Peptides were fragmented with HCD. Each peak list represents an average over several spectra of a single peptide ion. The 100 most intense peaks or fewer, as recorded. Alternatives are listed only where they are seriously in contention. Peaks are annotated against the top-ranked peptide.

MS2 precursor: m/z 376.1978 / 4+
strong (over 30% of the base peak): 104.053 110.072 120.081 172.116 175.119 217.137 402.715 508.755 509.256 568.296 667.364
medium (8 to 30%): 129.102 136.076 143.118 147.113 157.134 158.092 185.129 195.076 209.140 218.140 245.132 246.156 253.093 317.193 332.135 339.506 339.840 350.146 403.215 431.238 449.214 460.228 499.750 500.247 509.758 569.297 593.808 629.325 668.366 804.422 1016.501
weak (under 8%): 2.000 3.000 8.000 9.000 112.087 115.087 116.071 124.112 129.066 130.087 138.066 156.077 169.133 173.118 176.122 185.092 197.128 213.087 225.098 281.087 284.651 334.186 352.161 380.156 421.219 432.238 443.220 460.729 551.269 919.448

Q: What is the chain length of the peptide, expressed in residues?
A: It contains 14 residues.

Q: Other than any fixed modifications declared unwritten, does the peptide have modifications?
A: Modifications to report: none.

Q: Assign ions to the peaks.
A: 175.119 -> y1 | 246.156 -> y2 | 317.193 -> y3 | 431.238 -> y4 | 568.296 -> y5 | 284.651 -> y5++ | 667.364 -> y6 | 334.186 -> y6++ | 804.422 -> y7 | 402.715 -> y7++ | 919.448 -> y8 | 460.228 -> y8++ | 1016.501 -> y9 | 508.755 -> y9++ | 339.506 -> y9+++ | 593.808 -> y11++ | 629.325 -> y12++ | 245.132 -> b2 | 443.220 -> b13+++ | 158.092 -> y1-NH3 | 551.269 -> y5-NH3 | 499.750 -> y9-H2O++ | 217.137 -> a2 | 129.066 -> int AG | 157.134 -> int IA-CO | 185.092 -> int PD-CO | 185.129 -> int IA | 213.087 -> int PD | 225.098 -> int DH-CO | 253.093 -> int DH | 350.146 -> int PDH | 352.161 -> int DHV | 449.214 -> int PDHV | 104.053 -> imm(M) | 110.072 -> imm(H) | 112.087 -> imm(R-NH3) | 176.122 -> y1 M+1 | 218.140 -> a2 M+1 | 339.840 -> y9+++ M+1 | 403.215 -> y7++ M+1 | 432.238 -> y4 M+1 | 460.729 -> y8++ M+1 | 500.247 -> y9-H2O++ M+1 | 509.256 -> y9++ M+1 | 509.758 -> y9++ M+2 | 569.297 -> y5 M+1 | 668.366 -> y6 M+1

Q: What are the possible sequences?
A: MIAGLPDHVHNAAR - 0.99

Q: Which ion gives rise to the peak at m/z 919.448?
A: mz=919.448; ion=y8; description=the last 8 residues (DHVHNAAR), charge 1+

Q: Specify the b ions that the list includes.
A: b2 and b13.